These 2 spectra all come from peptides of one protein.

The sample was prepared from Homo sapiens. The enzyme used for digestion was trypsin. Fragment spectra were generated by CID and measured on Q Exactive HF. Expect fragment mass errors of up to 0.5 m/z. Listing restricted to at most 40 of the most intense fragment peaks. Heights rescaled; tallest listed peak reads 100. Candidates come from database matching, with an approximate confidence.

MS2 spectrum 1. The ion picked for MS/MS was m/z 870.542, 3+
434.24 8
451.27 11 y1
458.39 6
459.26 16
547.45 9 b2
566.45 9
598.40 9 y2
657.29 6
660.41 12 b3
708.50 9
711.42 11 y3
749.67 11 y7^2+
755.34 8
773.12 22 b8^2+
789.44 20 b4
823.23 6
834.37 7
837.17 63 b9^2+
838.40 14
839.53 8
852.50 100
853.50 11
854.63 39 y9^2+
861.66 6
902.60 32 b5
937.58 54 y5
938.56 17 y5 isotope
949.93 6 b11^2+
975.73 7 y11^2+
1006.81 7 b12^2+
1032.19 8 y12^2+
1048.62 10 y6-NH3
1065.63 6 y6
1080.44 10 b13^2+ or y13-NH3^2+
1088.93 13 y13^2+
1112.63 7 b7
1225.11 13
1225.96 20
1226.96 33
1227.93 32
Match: [TMTpro]-EIIELPLK[TMTpro]QPELFK[TMTpro]
Reliability: very strong

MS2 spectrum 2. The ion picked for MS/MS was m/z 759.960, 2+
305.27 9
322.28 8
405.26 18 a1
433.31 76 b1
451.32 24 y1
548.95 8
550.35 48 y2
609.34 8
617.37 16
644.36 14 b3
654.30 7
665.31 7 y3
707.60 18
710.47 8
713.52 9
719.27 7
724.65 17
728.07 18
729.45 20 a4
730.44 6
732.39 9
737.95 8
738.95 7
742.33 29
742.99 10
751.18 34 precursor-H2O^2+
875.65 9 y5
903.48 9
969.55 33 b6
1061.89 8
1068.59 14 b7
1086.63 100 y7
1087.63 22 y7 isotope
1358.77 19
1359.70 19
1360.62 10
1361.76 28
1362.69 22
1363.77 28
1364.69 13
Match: [TMTpro]-QPNLPDVK[TMTpro]
Reliability: strong

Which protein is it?
ATPase family gene 2 protein homolog A (AFG2A, Q8NB90).

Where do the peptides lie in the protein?
EIIELPLKQPELFK (367-380), QPNLPDVK (583-590).

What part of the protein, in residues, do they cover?
Sequence coverage: 22/893 residues, 2%.